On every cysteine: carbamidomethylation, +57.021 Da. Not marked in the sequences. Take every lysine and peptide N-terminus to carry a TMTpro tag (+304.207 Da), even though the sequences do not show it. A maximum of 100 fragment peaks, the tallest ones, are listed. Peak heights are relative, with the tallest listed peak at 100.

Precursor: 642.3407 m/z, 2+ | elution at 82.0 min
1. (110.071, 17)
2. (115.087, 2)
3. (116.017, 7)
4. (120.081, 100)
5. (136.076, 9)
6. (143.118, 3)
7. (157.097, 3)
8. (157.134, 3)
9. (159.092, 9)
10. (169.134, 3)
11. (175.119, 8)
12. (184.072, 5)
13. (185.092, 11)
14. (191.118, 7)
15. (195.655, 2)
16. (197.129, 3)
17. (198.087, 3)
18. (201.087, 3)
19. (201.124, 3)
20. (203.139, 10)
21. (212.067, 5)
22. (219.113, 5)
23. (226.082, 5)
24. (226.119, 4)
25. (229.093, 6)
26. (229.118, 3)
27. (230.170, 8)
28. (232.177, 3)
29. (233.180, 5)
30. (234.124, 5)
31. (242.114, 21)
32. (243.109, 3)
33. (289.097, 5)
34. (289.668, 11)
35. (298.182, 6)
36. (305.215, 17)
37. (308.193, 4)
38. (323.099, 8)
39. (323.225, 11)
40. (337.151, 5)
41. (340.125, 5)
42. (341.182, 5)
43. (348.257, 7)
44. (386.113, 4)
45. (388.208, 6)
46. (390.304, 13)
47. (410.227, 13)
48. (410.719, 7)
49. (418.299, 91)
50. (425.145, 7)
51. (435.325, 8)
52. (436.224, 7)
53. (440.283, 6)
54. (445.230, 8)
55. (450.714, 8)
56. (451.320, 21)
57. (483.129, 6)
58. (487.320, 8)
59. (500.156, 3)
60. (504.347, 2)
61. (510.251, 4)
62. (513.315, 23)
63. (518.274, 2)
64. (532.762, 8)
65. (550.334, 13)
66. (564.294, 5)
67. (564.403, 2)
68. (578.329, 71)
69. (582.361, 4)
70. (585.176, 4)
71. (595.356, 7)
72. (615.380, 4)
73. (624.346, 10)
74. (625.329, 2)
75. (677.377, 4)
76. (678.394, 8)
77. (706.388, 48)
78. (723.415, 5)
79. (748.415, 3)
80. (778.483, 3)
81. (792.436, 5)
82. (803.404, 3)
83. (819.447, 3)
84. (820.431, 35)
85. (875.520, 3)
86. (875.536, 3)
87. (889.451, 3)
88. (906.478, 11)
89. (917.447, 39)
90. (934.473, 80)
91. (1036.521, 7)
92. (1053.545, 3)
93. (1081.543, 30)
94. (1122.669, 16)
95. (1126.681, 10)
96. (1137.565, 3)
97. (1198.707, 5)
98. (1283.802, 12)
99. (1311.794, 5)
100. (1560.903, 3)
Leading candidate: LCQNNFAL
Assignment confidence: strong, 95%
Calculated mass: 1282.6664 Da; Intensity explained: 55%; Bond coverage: 6 of 7; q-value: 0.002; Protein match: Non-selective voltage-gated ion channel VDAC3 (Vdac3, Q9R1Z0); Residues: 164-171; Taxon: Rattus norvegicus; Measured neutral mass: 1282.667 Da; Stretches of unproven order: A7-L8
Matched peaks: 120.081 [F immonium], 191.118 [internal FA-CO], 203.139 [y2], 219.113 [internal FA], 229.093 [internal NN], 243.109 [internal QN], 289.097 [internal CQ], 305.215 [cleaved tag], 390.304 [a1], 418.299 [b1], 550.334 [a2], 578.329 [b2], 678.394 [a3], 706.388 [b3], 792.436 [a4], 803.404 [b4-NH3], 820.431 [b4], 906.478 [a5], 917.447 [b5-NH3], 934.473 [b5], 1053.545 [a6], 1081.543 [b6]

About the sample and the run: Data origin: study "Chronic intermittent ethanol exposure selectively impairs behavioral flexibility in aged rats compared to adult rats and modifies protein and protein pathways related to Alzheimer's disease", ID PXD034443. The material is from Rattus norvegicus. Recorded for this sample: material: hippocampus; time: aged (70 weeks old at start); tmt mix: ethanol gavage and water gavage rats; fraction: 6. enzyme=trypsin. Recorded on Q Exactive HF.